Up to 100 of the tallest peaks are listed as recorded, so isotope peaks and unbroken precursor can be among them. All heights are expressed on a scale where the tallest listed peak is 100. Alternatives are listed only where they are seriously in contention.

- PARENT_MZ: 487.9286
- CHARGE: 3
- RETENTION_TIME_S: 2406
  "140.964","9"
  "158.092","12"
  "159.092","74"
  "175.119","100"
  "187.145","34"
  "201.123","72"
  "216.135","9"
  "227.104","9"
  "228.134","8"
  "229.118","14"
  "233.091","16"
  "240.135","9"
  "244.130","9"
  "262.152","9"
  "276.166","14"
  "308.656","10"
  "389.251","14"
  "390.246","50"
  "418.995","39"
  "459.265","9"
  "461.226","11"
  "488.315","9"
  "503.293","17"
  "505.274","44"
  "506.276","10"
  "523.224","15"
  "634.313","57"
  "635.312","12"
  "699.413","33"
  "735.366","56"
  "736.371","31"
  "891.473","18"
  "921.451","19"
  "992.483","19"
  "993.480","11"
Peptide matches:
* IKDIAWTEDSKR, 0.99
Modifications: none
Calculated mass: 1460.7623 Da
Matched intensity: 70%
Bonds covered: 7 of 11
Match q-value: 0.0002
Source protein: WD repeat-containing protein 1 (WDR1, F6Z8W0)
Position in protein: 105-116
Organism: Equus caballus
Residues the ladder does not order: I1-I4, S10-K11
Peak assignments: y1-NH3+ (158.092) | immonium W (159.092) | y1+ (175.119) | int. DI-CO (201.123) | int. SK (216.135) | int. DI (229.118) | int. KD (244.130) | y5-H2O++ (308.656) | y3+ (390.246) | y7++ (461.226) | y4+ (505.274) | y4+ isotope (506.276) | y5+ (634.313) | y5+ isotope (635.312) | y6+ (735.366) | y6+ isotope (736.371) | y7+ (921.451) | y8+ (992.483) | y8+ isotope (993.480)

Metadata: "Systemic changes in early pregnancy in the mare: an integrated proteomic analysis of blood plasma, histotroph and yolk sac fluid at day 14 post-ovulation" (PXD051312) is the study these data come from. Organism of origin: Equus caballus. The study examines systemic proteome changes in early equine pregnancy by comparing blood plasma from pregnant and non-pregnant Thoroughbred mares at day 14 after ovulation. Plasma results were aligned with proteomes of uterine fluid (histotroph) and conceptus yolk sac fluid from 14-day pregnant mares. The enzyme used for digestion was trypsin. Note that fragmentation was by HCD.